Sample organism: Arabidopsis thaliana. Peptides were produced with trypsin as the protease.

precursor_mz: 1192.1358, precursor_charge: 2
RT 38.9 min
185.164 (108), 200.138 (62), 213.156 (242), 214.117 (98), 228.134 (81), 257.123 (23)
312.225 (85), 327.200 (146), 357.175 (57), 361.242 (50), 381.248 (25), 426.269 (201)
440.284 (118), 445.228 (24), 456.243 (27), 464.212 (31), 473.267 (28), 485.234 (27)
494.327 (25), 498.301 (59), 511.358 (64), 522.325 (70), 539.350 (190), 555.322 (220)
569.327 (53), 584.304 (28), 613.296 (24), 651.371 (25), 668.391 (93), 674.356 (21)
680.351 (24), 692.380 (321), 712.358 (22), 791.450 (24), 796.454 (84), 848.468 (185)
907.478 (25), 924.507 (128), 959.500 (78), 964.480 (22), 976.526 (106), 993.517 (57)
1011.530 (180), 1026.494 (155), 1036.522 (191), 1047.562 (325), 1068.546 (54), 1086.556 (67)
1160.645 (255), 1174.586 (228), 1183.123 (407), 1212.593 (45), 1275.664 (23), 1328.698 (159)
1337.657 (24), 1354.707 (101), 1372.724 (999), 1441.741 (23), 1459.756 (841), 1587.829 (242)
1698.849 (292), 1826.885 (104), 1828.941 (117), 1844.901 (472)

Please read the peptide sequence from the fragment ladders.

Precursor record: m/z 1192.1358 | charge 2+ | neutral mass 2382.257 Da.

Reading the y ions from the C-terminus, with water plus a proton (19.018) as the start:
y ion 361.242: +342.224 = a stretch that the mass alone does not identify
y ion 498.301: +137.059 = H
y ion 555.322: +57.021 = G
y ion 692.380: +137.058 = H
y ion 791.450: +99.070 = V
y ion 848.468: +57.018 = G
y ion 976.526: +128.058 = Q
y ion 1047.562: +71.036 = A
y ion 1160.645: +113.083 = L/I
y ion 1275.664: +115.019 = D
y ion 1372.724: +97.060 = P
y ion 1459.756: +87.032 = S
y ion 1587.829: +128.073 = Q
Step from the last y ion to MH+: 795.44 = a stretch that the mass alone does not identify

From a start of one proton (1.007), the b ions read from the N-terminal end:
b2 213.156: +212.149 = possibly L/I + V (order not shown)
b3 312.225: +99.069 = V
b4 426.269: +114.044 = N
b5 539.350: +113.081 = L/I
b6 668.391: +129.041 = E
b7 796.454: +128.063 = Q
b8 924.507: +128.053 = Q
b9 1011.530: +87.023 = S
b ion 1828.941: +817.411 = a stretch that the mass alone does not identify

What the steps support is [212.149 Da]VNLEQQSPDLAQGVHGH[342.224 Da]; they leave the rest open. Each L may be isoleucine.

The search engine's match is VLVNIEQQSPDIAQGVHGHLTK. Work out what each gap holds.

Gap 212.149 -> VL (212.152)
Gap 342.224 -> LTK (342.227)
Its calculated mass is 2382.266 Da, and the precursor gives 2382.257.

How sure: 99%
Assigned peaks:
y3+	361.242
y4+	498.301
y5+	555.322
y6+	692.380
y7+	791.450
y8+	848.468
y9+	976.526
y10+	1047.562
y11+	1160.645
y12+	1275.664
y13+	1372.724
y14+	1459.756
y15+	1587.829
y17+	1844.901
y19++	1036.522
b2+	213.156
b3+	312.225
b4+	426.269
b5+	539.350
b6+	668.391
b7+	796.454
b8+	924.507
b9+	1011.530
b17+	1828.941
b20++	1068.546
y9-NH3+	959.500
y13-H2O+	1354.707
y14-H2O+	1441.741
y16-NH3+	1698.849
y17-H2O+	1826.885
b5-NH3+	522.325
b6-NH3+	651.371
b8-NH3+	907.478
b9-H2O+	993.517
a2+	185.164
a5+	511.358
precursor-H2O++	1183.123
internal NI-CO	200.138
internal VN	214.117
internal NI	228.134
internal QQ	257.123
internal LVN	327.200
internal NIE	357.175
internal LVNI	440.284
internal HGHL	445.228
internal VNIE	456.243
internal NIEQ	485.234